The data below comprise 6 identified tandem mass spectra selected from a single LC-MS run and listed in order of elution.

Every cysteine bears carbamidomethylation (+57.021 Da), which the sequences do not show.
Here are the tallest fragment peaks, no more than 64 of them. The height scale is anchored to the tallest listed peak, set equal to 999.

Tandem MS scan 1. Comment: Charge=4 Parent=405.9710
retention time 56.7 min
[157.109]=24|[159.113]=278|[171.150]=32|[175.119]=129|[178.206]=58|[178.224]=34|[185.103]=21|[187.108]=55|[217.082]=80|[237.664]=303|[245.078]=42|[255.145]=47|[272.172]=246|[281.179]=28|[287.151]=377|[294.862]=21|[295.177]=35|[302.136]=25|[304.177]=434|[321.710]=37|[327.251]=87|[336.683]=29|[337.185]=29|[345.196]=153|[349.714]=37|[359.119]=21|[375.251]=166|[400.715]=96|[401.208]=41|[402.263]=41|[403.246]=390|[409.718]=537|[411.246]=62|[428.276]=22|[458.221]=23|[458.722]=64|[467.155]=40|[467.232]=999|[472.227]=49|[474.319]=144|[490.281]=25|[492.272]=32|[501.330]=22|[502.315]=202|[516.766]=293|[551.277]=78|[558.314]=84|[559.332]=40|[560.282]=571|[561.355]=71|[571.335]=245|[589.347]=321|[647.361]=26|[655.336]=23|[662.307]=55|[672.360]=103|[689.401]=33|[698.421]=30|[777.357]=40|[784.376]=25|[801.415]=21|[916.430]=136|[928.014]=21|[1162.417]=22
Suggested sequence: FRVVSVDENFRPR (very high)
Theoretical neutral mass: 1619.8532 Da; Cleavages seen: 10 of 12; Protein match: PZP alpha-2-macroglobulin like (LOC100430319, A0A1D5QF45); Species: Macaca mulatta; Neutral mass: 1619.855 Da; Order taken from the database: F1-R2, N9-F10
Peak assignments:
y7²⁺	467.232
y9²⁺	560.282
y6²⁺	409.718
b2	304.177
b3	403.246
b2-NH3	287.151
b5	589.347
y8²⁺	516.766
internal VS-CO	159.113
y2	272.172
b5-H2O	571.335
b4	502.315
a3	375.251
y5²⁺	345.196
a4	474.319
y7-NH3	916.430
y1	175.119
y5-NH3	672.360
y6-H2O²⁺	400.715
y4-NH3	558.314
internal DE-CO	217.082
y9-H2O²⁺	551.277
a5	561.355
y7-NH3²⁺	458.722
y3-NH3	411.246
internal VS	187.108
y2-NH3	255.145
internal DE	245.078
y6-NH3²⁺	401.208
b5²⁺	295.177
y5-NH3²⁺	336.683
internal SVD	302.136
y1-H2O	157.109
y7-H2O²⁺	458.221
y3	428.276
internal DEN	359.119

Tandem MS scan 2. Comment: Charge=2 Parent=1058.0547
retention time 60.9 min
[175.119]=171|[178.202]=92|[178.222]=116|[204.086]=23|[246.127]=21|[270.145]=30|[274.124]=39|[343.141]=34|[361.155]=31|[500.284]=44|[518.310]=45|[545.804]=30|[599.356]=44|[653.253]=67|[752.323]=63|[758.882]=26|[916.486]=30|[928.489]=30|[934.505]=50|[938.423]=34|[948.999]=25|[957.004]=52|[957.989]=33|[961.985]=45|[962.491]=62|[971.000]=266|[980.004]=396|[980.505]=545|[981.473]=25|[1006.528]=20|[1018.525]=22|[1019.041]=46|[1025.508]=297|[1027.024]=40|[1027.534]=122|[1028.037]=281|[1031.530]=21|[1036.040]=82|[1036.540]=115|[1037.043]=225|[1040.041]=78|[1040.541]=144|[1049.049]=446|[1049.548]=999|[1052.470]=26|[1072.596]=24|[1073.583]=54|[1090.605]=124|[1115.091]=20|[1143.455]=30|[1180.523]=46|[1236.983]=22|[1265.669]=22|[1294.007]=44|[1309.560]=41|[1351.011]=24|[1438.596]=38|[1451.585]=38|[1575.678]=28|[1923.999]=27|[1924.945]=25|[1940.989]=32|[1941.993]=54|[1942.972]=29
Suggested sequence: VVYRQYTDSTFRVPVER (high)
Theoretical neutral mass: 2114.0909 Da; Cleavages seen: 5 of 16; Neutral mass: 2114.095 Da; Order taken from the database: V1-R4, Q5-D8, S9-R12, P14-E16
Peak assignments:
precursor-NH3²⁺	1049.548
precursor-H2O²⁺	1049.049
b8	1025.508
b16²⁺	971.000
y1	175.119
y9	1090.605
b16-NH3²⁺	962.491
y9-NH3	1073.583
b16 M+1	1941.993
b4	518.310
b16-H2O²⁺	961.985
y5	599.356
y4	500.284
b16	1940.989
y9²⁺	545.804
b12²⁺	758.882
y9-H2O	1072.596
Likely co-fragmented peptide: LCSLDNGECDQFCHEEQNSVVCSCAR (3+), giving b2 274.124, b3 361.155, y5 653.253, y6 752.323, y8 938.423, y9 1052.470, y10 1180.523, y11 1309.560, y13 1575.678

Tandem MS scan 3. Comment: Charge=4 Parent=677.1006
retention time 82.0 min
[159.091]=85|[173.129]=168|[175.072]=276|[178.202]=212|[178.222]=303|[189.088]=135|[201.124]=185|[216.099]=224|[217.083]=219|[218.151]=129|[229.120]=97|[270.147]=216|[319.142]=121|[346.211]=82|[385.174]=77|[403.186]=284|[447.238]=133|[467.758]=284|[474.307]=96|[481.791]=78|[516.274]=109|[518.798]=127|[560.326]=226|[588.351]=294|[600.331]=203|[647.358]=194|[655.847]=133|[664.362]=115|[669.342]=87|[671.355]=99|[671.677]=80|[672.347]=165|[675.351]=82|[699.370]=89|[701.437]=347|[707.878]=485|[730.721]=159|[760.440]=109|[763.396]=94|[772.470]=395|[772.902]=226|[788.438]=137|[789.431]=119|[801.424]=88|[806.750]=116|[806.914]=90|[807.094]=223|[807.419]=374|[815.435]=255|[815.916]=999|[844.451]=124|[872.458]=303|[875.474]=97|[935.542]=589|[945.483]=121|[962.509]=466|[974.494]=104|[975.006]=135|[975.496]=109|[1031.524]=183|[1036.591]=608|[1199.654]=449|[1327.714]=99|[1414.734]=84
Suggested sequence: SSIDIKNGFISESQYTYALNKQAK (very high)
Theoretical neutral mass: 2704.3708 Da; Cleavages seen: 20 of 23; Protein match: Complement factor H (CFH, H9H3P6); Species: Macaca mulatta; Neutral mass: 2704.373 Da; Order taken from the database: S11-E12, A23-K24
Peak assignments:
y14²⁺	815.916
y9	1036.591
y8	935.542
y12²⁺	707.878
b9	962.509
y10	1199.654
y7	772.470
y6	701.437
y15²⁺	872.458
y5	588.351
b4	403.186
b2	175.072
b8	815.435
internal SQ	216.099
internal SE	217.083
b3-H2O	270.147
y10²⁺	600.331
y2-NH3	201.124
y18²⁺	1031.524
y19³⁺	730.721
internal SE-CO	189.088
y11-NH3²⁺	655.847
internal KNGF	447.238
y2	218.151
y9²⁺	518.798
y22³⁺	844.451
internal NGF	319.142
b9-NH3	945.483
y21³⁺	806.750
y11²⁺	664.362
b5	516.274
y17²⁺	974.494
y11	1327.714
internal ID	229.120
y4	474.307
y13-H2O²⁺	763.396
y14-H2O²⁺	806.914
y12-NH3²⁺	699.370
y12	1414.734
y3	346.211
b4-H2O	385.174

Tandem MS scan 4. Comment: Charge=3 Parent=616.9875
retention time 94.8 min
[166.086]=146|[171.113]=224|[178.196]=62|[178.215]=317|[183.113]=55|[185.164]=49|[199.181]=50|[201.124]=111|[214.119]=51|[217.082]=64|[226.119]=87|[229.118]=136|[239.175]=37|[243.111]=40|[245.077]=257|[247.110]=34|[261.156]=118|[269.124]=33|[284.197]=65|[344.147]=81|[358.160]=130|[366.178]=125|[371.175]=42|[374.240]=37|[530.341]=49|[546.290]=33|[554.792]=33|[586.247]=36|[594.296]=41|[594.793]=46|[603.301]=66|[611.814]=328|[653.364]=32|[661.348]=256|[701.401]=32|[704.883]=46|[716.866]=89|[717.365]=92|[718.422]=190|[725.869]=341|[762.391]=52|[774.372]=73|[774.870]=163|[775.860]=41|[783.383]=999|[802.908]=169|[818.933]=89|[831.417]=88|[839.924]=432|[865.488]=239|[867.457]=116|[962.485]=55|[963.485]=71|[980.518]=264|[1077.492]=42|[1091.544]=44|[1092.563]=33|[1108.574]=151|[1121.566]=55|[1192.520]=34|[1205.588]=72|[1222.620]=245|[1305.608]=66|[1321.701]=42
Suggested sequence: GLIDEVNQDFTSRINK (very high)
Theoretical neutral mass: 1847.9377 Da; Cleavages seen: 12 of 15; Neutral mass: 1847.941 Da; Order taken from the database: G1-L2, T11-S12, N15-K16
Peak assignments:
y13²⁺	783.383
y14²⁺	839.924
y12²⁺	725.869
y10²⁺	611.814
y8	980.518
internal DE	245.077
y11²⁺	661.348
y10	1222.620
y7	865.488
b2	171.113
y6	718.422
y13-NH3²⁺	774.870
y9	1108.574
internal ID	229.118
internal IDE	358.160
y2	261.156
internal ID-CO	201.124
y12-H2O²⁺ M+1	717.365
y12-H2O²⁺	716.866
y14-NH3²⁺	831.417
internal DEV	344.147
y13-H2O²⁺	774.372
y10-NH3	1205.588
y8-NH3	963.485
y10-NH3²⁺	603.301
b3	284.197
internal DE-CO	217.082
internal VN	214.119
y4	530.341
y9-NH3	1091.544
internal NQ	243.111
y3	374.240
y9²⁺	554.792
y6-NH3	701.401

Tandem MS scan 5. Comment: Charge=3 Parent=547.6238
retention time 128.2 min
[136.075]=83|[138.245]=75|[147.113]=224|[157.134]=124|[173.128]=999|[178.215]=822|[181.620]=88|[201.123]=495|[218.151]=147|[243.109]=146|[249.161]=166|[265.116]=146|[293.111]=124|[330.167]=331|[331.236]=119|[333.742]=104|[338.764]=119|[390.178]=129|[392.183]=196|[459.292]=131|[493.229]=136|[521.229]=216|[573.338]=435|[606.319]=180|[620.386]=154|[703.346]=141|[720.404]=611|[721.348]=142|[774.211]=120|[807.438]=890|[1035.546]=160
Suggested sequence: SLEYLDLSFNQIAK (very high)
Theoretical neutral mass: 1639.8457 Da; Cleavages seen: 12 of 13; Protein match: Lumican (LUM, F6PRP0); Species: Macaca mulatta; Neutral mass: 1639.850 Da; Order taken from the database: S1-L2
Peak assignments:
a2	173.128
y7	807.438
y6	720.404
b2	201.123
y5	573.338
b3	330.167
y1	147.113
internal EYLD	521.229
internal YLD	392.183
b5	606.319
y9	1035.546
y2	218.151
internal NQ	243.109
b6	721.348
b4	493.229
y4	459.292
internal FNQ	390.178
y3	331.236
imm. Y	136.075

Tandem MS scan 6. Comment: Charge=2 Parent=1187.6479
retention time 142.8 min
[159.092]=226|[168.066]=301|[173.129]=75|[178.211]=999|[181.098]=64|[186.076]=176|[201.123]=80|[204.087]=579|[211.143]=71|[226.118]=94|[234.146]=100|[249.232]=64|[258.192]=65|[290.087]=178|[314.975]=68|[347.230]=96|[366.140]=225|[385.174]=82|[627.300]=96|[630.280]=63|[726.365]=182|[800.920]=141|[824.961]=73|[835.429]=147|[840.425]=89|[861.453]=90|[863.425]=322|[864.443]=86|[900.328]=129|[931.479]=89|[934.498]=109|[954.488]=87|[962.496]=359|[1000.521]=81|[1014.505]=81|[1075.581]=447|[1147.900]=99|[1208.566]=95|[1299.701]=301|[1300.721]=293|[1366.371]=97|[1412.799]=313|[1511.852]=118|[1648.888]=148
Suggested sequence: VPTADLEHVLPLAEDVTNILSK (high)
Theoretical neutral mass: 2373.2791 Da; Cleavages seen: 7 of 21; Protein match: Vitamin D-binding protein (GC, F6WR51); Species: Macaca mulatta; Neutral mass: 2373.281 Da; Order taken from the database: V1-E7, P11-D15, V16-I19, S21-K22
Peak assignments:
b10	1075.581
b9	962.496
b8	863.425
y13	1412.799
y12	1299.701
b7	726.365
a8	835.429
b15²⁺	800.920
y14	1511.852
a9	934.498
y2	234.146
internal PTADLE	627.300
y3	347.230
internal PTAD	385.174
y9-H2O	1000.521
y15²⁺	824.961

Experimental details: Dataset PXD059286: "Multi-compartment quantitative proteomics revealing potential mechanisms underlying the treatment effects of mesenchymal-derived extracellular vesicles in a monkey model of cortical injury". Species sampled: Macaca mulatta. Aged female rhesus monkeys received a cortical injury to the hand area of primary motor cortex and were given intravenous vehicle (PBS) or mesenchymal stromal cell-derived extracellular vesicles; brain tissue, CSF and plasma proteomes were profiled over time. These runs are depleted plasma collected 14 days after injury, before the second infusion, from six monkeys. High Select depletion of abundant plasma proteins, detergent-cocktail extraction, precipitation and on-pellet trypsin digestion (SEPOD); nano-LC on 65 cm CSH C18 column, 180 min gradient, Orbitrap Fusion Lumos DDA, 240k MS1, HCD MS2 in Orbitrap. The sample: material: depleted plasma; health: cortical injury of primary motor cortex; time: 14 days after injury (before second infusion). Protease used: trypsin. The fragmentation method was HCD, and the measurements were made on Orbitrap Fusion Lumos.